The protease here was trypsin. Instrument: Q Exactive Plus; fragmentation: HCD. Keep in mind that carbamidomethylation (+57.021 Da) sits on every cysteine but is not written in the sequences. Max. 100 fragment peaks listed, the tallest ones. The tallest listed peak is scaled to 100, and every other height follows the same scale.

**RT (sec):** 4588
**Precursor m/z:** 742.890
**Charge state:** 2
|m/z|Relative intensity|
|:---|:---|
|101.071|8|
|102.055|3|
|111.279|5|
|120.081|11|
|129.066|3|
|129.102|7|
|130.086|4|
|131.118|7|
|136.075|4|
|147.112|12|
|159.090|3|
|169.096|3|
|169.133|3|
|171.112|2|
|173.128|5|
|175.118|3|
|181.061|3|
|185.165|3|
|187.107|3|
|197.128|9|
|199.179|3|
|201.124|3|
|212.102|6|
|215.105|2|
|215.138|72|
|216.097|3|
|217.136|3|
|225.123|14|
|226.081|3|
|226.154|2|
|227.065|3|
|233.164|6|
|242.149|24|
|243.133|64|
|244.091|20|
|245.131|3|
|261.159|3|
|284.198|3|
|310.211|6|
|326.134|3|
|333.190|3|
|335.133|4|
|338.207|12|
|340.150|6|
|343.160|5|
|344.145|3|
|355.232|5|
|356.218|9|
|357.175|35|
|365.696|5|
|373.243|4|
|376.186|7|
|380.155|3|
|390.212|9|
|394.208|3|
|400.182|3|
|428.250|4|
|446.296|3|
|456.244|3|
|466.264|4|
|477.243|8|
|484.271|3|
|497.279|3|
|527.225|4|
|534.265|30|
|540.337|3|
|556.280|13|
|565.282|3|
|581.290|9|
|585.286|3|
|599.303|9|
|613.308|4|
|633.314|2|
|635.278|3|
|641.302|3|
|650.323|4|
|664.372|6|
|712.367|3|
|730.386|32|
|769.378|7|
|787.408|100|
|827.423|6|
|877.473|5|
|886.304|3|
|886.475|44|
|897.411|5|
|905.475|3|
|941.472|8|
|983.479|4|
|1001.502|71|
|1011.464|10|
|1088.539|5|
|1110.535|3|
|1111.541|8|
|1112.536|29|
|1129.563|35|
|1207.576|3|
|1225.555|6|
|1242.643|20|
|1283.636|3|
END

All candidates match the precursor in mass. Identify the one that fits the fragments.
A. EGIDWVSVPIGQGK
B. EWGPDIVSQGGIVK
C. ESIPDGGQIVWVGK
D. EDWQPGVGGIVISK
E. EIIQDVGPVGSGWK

E
The b and y ion matches total 2 for A, 1 for B, 1 for C, 2 for D and 18 for E.

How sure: 0.99
Ions assigned: 147.112 y1 | 333.190 y2 | 390.212 y3 | 477.243 y4 | 534.265 y5 | 730.386 y7 | 365.696 y7++ | 787.408 y8 | 394.208 y8++ | 886.475 y9 | 1001.502 y10 | 1129.563 y11 | 565.282 y11++ | 1242.643 y12 | 243.133 b2 | 356.218 b3 | 484.271 b4 | 599.303 b5 | 129.102 y1-H2O | 130.086 y1-NH3 | 1111.541 y11-H2O | 1112.536 y11-NH3 | 556.280 y11-H2O++ | 613.308 y12-NH3++ | 225.123 b2-H2O | 338.207 b3-H2O | 466.264 b4-H2O | 581.290 b5-H2O | 102.055 a1 | 215.138 a2 | 169.133 internal PV-CO | 197.128 internal PV | 216.097 internal QD-CO | 242.149 internal IQ | 244.091 internal QD | 343.160 internal QDV | 355.232 internal IIQ | 357.175 internal IQD | 400.182 internal QDVG | 456.244 internal IQDV | 101.071 immonium Q | 159.090 immonium W
Likely also present: FLDVNGAACYVTR (2+, m/z 743.36): 175.118 y1 | 261.159 b2 | 376.186 b3 | 1011.464 y9 | 1110.535 y10 | 1225.555 y11